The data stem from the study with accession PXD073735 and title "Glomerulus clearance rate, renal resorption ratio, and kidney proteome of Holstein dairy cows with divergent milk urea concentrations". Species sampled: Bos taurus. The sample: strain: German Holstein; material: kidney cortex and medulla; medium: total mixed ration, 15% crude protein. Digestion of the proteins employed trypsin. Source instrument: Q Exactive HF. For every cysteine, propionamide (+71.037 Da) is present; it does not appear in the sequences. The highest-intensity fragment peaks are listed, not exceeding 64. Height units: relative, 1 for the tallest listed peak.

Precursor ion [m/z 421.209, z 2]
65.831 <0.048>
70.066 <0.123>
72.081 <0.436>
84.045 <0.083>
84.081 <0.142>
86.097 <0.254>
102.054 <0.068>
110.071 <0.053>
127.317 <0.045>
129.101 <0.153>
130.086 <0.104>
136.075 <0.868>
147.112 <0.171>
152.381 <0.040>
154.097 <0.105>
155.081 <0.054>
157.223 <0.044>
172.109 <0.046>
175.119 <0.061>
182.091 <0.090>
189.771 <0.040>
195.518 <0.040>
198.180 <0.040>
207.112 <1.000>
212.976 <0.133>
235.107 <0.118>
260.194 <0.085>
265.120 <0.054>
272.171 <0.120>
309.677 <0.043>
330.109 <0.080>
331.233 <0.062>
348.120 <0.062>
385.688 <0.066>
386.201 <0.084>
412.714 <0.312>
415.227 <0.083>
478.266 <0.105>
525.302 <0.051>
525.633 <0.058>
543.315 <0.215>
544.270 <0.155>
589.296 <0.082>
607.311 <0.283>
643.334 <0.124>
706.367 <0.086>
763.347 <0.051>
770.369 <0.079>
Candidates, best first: {"AYEM(ox)ALK": "99%"}
PTMs: oxidation on M4 | Elemental formula: C37H60N8O12S | Cleavages seen: 6 of 6 | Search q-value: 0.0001 | Protein's organism: Bos taurus
Explained peaks: immonium E-H2O = 84.05 | immonium K-NH3 = 84.08 | immonium L/I = 86.10 | immonium E = 102.05 | y1-H2O+ = 129.10 | y1-NH3+ = 130.09 | immonium Y = 136.08 | y1+ = 147.11 | a2+ = 207.11 | b2+ = 235.11 | y2+ = 260.19 | EM(ox)A-H2O internal = 330.11 | y3+ = 331.23 | EM(ox)A internal = 348.12 | y6++ = 385.69 | y4+ = 478.27 | y5-H2O+ = 589.30 | y5+ = 607.31 | y6-CH4SO+ = 706.37 | y6+ = 770.37